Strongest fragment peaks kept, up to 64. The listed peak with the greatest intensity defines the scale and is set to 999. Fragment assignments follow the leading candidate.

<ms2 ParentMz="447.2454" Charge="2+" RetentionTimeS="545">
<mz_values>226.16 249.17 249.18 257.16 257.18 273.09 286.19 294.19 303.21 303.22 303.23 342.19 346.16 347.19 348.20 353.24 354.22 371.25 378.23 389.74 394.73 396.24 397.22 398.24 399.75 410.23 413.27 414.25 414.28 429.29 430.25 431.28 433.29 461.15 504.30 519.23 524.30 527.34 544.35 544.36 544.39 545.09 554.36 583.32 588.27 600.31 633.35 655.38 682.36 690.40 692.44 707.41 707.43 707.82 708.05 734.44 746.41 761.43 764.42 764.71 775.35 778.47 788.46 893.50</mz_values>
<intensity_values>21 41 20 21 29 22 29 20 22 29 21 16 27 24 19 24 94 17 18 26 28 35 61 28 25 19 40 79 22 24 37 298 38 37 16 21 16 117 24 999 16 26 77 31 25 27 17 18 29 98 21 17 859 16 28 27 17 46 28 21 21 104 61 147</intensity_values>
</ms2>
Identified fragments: y2 (303.22), y3 (431.28), y4 (544.36), y5 (707.43), y5²⁺ (354.22), y6 (778.47), y6²⁺ (389.74), y2-NH3 (286.19), y3-H2O (413.27), y3-NH3 (414.25), y4-NH3 (527.34), y5-NH3 (690.40), y6-NH3 (761.43), p (893.50), QK internal (257.16)
Rank 1: DAYLQKR
Estimated probability: 99%
Chemical formula: C39H64N12O12
Mass error: -0.5 ppm
Explained intensity: 70%
Cleavages seen: 5 of 6
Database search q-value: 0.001

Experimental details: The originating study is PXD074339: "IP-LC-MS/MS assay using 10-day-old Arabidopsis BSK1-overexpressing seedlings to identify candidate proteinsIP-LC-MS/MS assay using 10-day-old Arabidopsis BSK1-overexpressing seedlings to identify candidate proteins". The sample was obtained from Arabidopsis thaliana. Experimental condition: material: seedlings; time: 10 days; extract: anti-GFP immunoprecipitation. Proteins were cut into peptides with trypsin. Tandem mass spectra were obtained on timsTOF Pro by means of CID fragmentation.